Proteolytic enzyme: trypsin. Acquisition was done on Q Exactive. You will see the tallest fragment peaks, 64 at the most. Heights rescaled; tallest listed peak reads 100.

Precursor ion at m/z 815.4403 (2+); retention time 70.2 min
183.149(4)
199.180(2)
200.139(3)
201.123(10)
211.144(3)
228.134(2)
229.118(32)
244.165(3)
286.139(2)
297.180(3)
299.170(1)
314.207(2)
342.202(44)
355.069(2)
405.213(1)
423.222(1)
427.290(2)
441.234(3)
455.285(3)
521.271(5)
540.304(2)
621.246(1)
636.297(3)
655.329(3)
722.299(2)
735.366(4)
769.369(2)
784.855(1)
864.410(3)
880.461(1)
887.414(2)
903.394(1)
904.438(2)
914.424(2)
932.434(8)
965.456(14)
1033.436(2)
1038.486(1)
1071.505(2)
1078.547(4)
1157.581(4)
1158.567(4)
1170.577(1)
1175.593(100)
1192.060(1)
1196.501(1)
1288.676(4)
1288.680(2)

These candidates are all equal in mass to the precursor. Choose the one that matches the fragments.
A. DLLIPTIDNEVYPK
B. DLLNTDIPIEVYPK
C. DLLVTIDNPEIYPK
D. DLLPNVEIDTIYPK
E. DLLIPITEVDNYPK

Answer E: DLLIPITEVDNYPK.

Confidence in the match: confident, 99%
Labelled peaks:
244.165: y2
521.271: y4
636.297: y5
735.366: y6
864.410: y7
965.456: y8
1078.547: y9
1175.593: y10
1288.680: y11
229.118: b2
342.202: b3
455.285: b4
1157.581: y10-H2O
1158.567: y10-NH3
201.123: a2
314.207: a3
427.290: a4
183.149: internal IP-CO
211.144: internal IP
441.234: internal PITE
540.304: internal PITEV
655.329: internal PITEVD